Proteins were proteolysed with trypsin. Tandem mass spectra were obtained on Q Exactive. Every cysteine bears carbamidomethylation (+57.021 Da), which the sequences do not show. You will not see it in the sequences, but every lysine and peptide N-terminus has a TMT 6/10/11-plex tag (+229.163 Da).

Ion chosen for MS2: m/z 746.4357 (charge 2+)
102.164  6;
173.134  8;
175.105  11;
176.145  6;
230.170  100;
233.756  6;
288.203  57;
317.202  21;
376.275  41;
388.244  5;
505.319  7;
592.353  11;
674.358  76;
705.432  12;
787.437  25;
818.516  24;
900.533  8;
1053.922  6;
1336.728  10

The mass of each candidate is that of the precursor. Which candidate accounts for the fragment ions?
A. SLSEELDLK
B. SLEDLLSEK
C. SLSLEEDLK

(B)
The counts of b and y ions that match are 2 for A, 9 for B and 2 for C.

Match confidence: 99%
Matched peaks:
y1 376.275
y2 505.319
y3 592.353
y4 705.432
y5 818.516
b1 317.202
b4 674.358
b5 787.437
b6 900.533
cleaved tag 230.170